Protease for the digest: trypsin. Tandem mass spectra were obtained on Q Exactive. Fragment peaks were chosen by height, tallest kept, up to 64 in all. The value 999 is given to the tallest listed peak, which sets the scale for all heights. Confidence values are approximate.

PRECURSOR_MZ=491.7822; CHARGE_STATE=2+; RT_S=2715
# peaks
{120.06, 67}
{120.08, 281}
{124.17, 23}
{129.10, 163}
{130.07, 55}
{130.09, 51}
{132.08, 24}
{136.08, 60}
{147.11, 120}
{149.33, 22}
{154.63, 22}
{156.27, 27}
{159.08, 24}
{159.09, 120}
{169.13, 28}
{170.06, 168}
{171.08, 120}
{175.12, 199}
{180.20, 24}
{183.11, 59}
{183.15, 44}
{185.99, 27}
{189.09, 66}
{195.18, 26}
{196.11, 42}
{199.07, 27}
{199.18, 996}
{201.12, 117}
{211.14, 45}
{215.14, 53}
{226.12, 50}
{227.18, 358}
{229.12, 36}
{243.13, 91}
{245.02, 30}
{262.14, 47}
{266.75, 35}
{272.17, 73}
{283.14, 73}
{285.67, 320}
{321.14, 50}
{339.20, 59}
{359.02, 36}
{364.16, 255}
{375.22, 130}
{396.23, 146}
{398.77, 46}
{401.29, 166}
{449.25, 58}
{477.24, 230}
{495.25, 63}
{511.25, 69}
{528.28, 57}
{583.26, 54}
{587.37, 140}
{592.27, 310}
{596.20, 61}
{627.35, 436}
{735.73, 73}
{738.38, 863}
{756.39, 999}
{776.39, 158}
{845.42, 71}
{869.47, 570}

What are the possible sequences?
ILEVH[+15.9949]IDK (90%)

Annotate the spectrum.
129.10: y1-H2O, 130.09: y1-NH3, 147.11: y1, 199.18: a2, 201.12: internal EV-CO, 215.14: internal LE-CO, 227.18: b2, 229.12: internal EV, 243.13: internal LE, 262.14: y2, 375.22: y3, 495.25: internal LEVH[+15.9949], 511.25: y4-NH3, 528.28: y4, 627.35: y5, 738.38: y6-H2O, 756.39: y6, 869.47: y7

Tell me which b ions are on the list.
b2.

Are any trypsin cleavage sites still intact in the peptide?
Count: 0.

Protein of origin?
DnaJ homolog subfamily A member 1 (DNAJA1, P31689, Homo sapiens), residues 207 to 214 (shared; other genes: 1).